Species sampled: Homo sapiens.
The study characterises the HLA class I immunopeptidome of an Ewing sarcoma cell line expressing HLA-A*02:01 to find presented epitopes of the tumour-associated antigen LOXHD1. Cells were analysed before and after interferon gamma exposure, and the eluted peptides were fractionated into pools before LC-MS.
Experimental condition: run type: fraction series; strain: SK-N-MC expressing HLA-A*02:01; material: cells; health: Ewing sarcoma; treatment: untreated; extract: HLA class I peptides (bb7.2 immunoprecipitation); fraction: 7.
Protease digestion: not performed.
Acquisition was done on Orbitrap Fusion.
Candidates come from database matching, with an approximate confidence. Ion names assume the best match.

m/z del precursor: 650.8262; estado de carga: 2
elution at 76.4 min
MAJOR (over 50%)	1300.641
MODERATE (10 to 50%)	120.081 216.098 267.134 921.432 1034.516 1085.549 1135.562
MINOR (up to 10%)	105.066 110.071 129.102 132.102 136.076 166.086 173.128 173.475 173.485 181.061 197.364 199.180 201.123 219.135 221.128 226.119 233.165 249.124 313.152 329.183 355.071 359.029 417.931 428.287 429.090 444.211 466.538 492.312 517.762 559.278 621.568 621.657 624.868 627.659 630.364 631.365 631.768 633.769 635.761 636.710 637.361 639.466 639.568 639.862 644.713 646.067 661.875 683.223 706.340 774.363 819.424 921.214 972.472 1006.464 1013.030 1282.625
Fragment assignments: {"166.086": "y1", "267.134": "y2", "972.472": "y8", "1085.549": "y9", "216.098": "b2", "329.183": "b3", "444.211": "b4", "774.363": "b7", "921.432": "b8", "1034.516": "b9", "517.762": "b9²⁺", "1135.562": "b10", "249.124": "y2-H2O", "559.278": "b10-H2O²⁺", "1300.641": "parent", "120.081": "imm. F"}
First choice: SQIDKSDFITF (prob. 0.99)
Elemental formula: C59H89N13O20
Bond coverage: 7 of 10
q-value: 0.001